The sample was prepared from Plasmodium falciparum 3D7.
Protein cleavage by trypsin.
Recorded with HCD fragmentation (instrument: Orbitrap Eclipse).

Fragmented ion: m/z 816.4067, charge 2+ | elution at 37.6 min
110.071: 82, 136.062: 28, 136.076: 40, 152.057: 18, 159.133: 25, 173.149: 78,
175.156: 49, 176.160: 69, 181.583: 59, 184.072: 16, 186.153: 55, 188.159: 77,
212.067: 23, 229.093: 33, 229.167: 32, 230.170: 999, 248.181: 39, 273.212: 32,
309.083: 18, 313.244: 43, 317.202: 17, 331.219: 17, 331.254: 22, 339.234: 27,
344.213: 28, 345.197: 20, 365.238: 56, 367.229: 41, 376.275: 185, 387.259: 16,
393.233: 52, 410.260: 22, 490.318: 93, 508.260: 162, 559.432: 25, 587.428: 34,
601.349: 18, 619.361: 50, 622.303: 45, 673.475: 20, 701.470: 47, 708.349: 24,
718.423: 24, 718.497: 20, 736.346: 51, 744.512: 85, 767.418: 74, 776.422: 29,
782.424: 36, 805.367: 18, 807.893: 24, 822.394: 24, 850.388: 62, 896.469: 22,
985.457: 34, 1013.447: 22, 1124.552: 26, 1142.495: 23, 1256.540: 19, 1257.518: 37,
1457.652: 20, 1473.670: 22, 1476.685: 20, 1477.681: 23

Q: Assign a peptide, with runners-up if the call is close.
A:
  [+229.1629]-YDNNNYENK[+229.1629], firm

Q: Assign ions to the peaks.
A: 136.076 is Imm-Y; 230.170 is intact tag; 365.238 is a1; 376.275 is y1; 393.233 is b1; 490.318 is y2; 508.260 is b2; 601.349 is y3-H2O; 619.361 is y3; 622.303 is b3; 708.349 is a4; 736.346 is b4; 782.424 is y4; 807.893 is precursor-NH3²⁺; 822.394 is a5; 850.388 is b5; 896.469 is y5; 985.457 is a6; 1013.447 is b6; 1124.552 is y7; 1142.495 is b7; 1256.540 is b8

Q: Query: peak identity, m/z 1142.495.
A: The peak at m/z 1142.495 belongs to b7, i.e. the first 7 residues (YDNNNYE), charge 1+.

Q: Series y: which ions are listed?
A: y1, y2, y3, y4, y5 and y7.

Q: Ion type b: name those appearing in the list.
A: b1, b2, b3, b4, b5, b6, b7 and b8.